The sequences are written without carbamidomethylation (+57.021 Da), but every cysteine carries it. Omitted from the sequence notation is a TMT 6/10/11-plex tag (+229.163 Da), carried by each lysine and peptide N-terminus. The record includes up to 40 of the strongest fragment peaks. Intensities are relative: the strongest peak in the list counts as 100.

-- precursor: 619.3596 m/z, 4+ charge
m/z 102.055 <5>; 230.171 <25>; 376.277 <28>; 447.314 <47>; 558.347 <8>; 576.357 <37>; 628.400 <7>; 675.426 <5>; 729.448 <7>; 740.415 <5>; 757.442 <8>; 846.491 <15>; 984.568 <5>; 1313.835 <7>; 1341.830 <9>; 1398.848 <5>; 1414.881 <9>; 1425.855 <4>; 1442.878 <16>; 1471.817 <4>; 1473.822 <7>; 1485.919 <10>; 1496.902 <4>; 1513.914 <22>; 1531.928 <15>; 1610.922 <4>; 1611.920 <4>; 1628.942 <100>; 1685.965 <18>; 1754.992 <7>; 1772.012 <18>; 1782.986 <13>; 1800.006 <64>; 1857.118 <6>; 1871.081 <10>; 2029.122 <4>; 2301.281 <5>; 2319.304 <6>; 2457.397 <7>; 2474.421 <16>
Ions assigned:
* 376.277 = y1
* 447.314 = y2
* 576.357 = y3
* 675.426 = y4
* 846.491 = y6
* 628.400 = b3
* 757.442 = b4
* 984.568 = b6
* 1341.830 = b7
* 1442.878 = b8
* 1513.914 = b9
* 1628.942 = b10
* 1685.965 = b11
* 1800.006 = b12
* 558.347 = y3-H2O
* 740.415 = b4-NH3
* 1425.855 = b8-NH3
* 1610.922 = b10-H2O
* 1611.920 = b10-NH3
* 1782.986 = b12-NH3
* 729.448 = a4
* 1313.835 = a7
* 1414.881 = a8
* 1485.919 = a9
* 1772.012 = a12
* 2474.421 = p
* 102.055 = immonium E
* 230.171 = tag ion
Ranking: {"RIEELNKTAN[Deamidated]GNVEAK": "confident"}
PTMs: deamidation on N10
Formula: C98[13C]12H187N26[15N]3O34
Theoretical neutral mass: 2473.4109 Da
Precursor error: -0.6 ppm
Explained intensity: 87%
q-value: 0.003
Order not fixed by the main ion series: R1-E3, L5-N6

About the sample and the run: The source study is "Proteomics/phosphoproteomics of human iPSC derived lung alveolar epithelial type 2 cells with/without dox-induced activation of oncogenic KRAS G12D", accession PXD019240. Sample organism: Homo sapiens. Sample conditions: strain: iPSC line with NKX2-1 GFP and SFTPC tdTomato reporters; material: iPSC-derived alveolar epithelial type 2 cells; genotype: doxycycline-inducible KRAS G12D in AAVS1; extract: whole proteome; tmt mix: doxycycline vs vehicle. Cleavage enzyme: trypsin. MS/MS acquired on Q Exactive HF-X. Note that fragments of known charge are reported as if singly charged.